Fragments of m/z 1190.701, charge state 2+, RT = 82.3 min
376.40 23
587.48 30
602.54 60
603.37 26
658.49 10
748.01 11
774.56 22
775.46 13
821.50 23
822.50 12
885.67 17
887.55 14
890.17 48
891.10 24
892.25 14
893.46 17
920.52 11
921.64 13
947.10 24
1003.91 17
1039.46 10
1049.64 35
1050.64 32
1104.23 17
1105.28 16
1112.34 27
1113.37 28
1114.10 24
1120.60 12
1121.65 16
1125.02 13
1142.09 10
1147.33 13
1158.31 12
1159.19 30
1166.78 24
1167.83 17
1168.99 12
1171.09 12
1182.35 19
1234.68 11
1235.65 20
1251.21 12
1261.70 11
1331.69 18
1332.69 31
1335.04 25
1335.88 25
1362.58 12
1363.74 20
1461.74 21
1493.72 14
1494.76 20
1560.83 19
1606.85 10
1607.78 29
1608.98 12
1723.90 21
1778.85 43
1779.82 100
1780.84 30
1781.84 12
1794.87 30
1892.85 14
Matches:
1. [TMT6plex]-K[TMT6plex]AYVEANQMLGDLIK[TMT6plex] (prob. 99%)
Modifications: a TMT 6/10/11-plex tag on the N-terminus, a TMT 6/10/11-plex tag on K1 and a TMT 6/10/11-plex tag on K15; Molecular formula: C99[13C]12H185N22[15N]3O29S; Calculated mass: 2379.3804 Da; Intensity explained: 32%; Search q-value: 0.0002; Measured neutral mass: 2379.387 Da; Residues the ladder does not order: Q8-M9, G11-D12
What each peak is: 376.40 y1+, 587.48 b1+, 602.54 y3+, 603.37 y3+ 13C, 658.49 b2+, 774.56 y5+, 775.46 y5+ 13C, 821.50 b3+, 822.50 b3+ 13C, 887.55 y6+, 890.17 b12++, 920.52 b4+, 1049.64 b5+, 1120.60 b6+, 1234.68 b7+, 1331.69 y10+, 1493.72 b9+, 1606.85 b10+, 1778.85 b12+

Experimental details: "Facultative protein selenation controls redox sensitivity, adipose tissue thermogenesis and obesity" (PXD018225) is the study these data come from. The sample comes from Mus musculus. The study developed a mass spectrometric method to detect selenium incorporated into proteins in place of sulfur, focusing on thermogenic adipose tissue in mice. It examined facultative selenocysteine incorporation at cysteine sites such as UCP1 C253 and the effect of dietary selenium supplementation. enzyme=trypsin. Mass spectrometer LTQ Orbitrap Velos, fragmentation CID. Low-resolution MS/MS; allow 0.5 m/z on fragment masses.